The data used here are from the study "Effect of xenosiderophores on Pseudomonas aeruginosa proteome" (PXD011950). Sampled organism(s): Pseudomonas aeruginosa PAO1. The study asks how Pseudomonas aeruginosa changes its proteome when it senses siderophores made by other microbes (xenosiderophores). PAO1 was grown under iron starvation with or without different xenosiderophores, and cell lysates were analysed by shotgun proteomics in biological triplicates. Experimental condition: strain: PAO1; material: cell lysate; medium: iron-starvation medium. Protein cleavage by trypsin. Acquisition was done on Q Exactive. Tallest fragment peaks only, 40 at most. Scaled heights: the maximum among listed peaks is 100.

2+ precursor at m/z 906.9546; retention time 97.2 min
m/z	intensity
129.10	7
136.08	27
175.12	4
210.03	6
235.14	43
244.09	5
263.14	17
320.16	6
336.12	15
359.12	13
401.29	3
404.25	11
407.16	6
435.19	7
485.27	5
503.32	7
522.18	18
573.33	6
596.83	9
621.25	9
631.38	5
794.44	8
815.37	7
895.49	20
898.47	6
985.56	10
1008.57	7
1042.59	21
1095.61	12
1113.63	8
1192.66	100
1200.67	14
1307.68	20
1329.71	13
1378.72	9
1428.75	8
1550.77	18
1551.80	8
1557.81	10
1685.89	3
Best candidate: VYGDADPSLTYQVSGLK (99%)
PTMs: none | Calculated monoisotopic mass: 1811.8941 Da | Error: +0.3 ppm | Share of listed intensity explained: 72% | Bonds covered: 12 of 16 | Taxon: Pseudomonas aeruginosa | Residues whose order the peaks leave open: V1-Y2, S14-K17
Fragment ions:
| m/z | ion |
|---|---|
| 129.10 | y1-H2O+ |
| 136.08 | imm. Y |
| 235.14 | a2+ |
| 244.09 | int GDA |
| 263.14 | b2+ |
| 320.16 | b3+ |
| 336.12 | int YGD |
| 359.12 | int GDAD |
| 404.25 | y4+ |
| 407.16 | int YGDA |
| 435.19 | b4+ |
| 503.32 | y5+ |
| 596.83 | y11++ |
| 621.25 | b6+ |
| 631.38 | y6+ |
| 794.44 | y7+ |
| 895.49 | y8+ |
| 1008.57 | y9+ |
| 1095.61 | y10+ |
| 1192.66 | y11+ |
| 1307.68 | y12+ |
| 1378.72 | y13+ |
| 1550.77 | y15+ |
Probably co-isolated: KQEVESAGPTTIGDLIR/2 at m/z 907.49, with y1+ 175.12, y3+ 401.29, b4+ 485.27, y5+ 573.33, y9+ 985.56, y10+ 1042.59, y11+ 1113.63, y12+ 1200.67, y13+ 1329.71, y15+ 1557.81